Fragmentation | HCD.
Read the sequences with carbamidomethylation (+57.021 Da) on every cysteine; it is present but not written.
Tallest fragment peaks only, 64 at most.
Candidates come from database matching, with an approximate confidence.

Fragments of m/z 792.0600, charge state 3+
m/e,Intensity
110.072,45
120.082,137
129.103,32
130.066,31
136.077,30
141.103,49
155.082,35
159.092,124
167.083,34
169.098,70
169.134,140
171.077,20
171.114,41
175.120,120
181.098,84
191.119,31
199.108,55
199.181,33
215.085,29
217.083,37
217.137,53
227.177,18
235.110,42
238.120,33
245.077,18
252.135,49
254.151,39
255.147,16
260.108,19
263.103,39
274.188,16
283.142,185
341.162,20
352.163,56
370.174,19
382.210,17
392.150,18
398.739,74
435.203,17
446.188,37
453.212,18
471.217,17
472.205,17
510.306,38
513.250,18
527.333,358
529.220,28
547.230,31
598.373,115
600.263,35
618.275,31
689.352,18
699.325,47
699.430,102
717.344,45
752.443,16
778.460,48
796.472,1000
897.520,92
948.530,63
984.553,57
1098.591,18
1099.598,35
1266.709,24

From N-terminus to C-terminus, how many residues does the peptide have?
It has 23 residues.

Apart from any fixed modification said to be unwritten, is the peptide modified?
The answer is no.

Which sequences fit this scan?
GAMWTAVFDEPANSTPTAPGVVR 0.99

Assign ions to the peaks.
ion	m/z
y8	796.472
y5	527.333
internal PAN	283.142
immonium F	120.082
immonium W	159.092
y1	175.120
y6	598.373
y9	897.520
internal TP-H2O	181.098
y8^2	398.739
internal PA	169.098
y10	984.553
internal TP	199.108
internal PA-CO	141.103
y8-H2O	778.460
b7-H2O	699.325
b7	717.344
internal FD-CO	235.110
internal AV	171.114
internal PGV	254.151
internal FD	263.103
y5-NH3	510.306
b4	446.188
internal DE-CO	217.083
b6-H2O	600.263
internal PG	155.082
b6	618.275
b5-H2O	529.220
internal PANS	370.174
b3	260.108
internal FDE	392.150
a7	689.352
internal DE	245.077
y11	1098.591
y2	274.188

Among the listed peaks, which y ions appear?
y1, y2, y5, y6, y8, y9, y10 and y11.

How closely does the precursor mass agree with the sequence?
The error is +6.7 ppm relative to the theoretical m/z of 792.0547.

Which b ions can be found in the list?
b3, b4, b6 and b7.

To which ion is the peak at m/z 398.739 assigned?
The peak at m/z 398.739 is y8^2: the last 8 residues (PTAPGVVR), charge 2+.